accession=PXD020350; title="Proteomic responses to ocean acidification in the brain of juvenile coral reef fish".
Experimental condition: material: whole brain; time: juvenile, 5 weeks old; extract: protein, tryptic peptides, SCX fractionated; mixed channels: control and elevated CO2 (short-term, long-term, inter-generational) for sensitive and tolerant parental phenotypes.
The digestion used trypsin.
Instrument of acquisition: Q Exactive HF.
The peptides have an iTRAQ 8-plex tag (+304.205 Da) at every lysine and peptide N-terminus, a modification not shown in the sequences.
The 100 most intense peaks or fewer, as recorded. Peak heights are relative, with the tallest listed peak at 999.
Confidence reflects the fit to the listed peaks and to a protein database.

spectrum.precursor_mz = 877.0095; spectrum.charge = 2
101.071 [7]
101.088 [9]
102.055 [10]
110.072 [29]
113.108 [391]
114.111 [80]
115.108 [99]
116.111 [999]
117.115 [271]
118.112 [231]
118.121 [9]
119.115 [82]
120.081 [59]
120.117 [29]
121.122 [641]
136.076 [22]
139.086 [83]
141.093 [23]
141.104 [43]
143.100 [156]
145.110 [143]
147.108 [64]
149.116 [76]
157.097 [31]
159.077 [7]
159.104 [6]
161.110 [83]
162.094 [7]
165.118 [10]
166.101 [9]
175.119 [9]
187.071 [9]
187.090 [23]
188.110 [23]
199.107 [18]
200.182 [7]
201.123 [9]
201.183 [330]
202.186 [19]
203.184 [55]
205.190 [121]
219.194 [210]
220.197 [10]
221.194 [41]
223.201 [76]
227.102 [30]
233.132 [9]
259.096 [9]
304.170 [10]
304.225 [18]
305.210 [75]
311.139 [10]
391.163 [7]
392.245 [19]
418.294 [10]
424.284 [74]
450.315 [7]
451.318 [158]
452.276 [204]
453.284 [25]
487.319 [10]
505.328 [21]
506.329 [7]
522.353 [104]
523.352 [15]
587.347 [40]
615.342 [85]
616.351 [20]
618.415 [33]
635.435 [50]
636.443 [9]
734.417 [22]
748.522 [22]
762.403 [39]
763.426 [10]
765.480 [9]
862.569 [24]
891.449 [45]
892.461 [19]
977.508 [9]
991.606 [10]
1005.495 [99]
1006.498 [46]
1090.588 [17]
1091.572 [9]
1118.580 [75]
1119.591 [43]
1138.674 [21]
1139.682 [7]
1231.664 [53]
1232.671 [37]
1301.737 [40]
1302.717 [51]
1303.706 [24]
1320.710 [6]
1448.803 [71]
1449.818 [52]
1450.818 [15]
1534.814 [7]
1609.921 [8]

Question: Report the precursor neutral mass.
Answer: 1752.004 Da, calculated as (m/z − 1.00728) × 2.

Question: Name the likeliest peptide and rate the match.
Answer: FYFENLLAK
Match confidence: 0.99

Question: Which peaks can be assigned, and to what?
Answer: {"451.318": "y1", "522.353": "y2", "635.435": "y3", "748.522": "y4", "862.569": "y5", "991.606": "y6", "1138.674": "y7", "1301.737": "y8", "452.276": "b1", "615.342": "b2", "762.403": "b3", "891.449": "b4", "1005.495": "b5", "1118.580": "b6", "1231.664": "b7", "505.328": "y2-17", "618.415": "y3-17", "424.284": "a1", "587.347": "a2", "734.417": "a3", "1090.588": "a6", "391.163": "int. FEN", "102.055": "imm. E", "136.076": "imm. Y", "305.210": "intact tag", "113.108": "tag reporter", "114.111": "tag reporter", "115.108": "tag reporter", "116.111": "tag reporter", "117.115": "tag reporter", "118.112": "tag reporter", "118.121": "tag reporter", "119.115": "tag reporter", "120.117": "tag reporter", "121.122": "tag reporter", "506.329": "y2-17 13C", "523.352": "y2 13C", "616.351": "b2 13C", "636.443": "y3 13C", "1006.498": "b5 13C", "1119.591": "b6 13C", "1139.682": "y7 13C", "1232.671": "b7 13C"}

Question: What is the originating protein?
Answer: Calcium/calmodulin-dependent protein kinase (CaM kinase) II beta 1 (CAMK2B, A0A3Q1G9Z3), residues 262 to 270.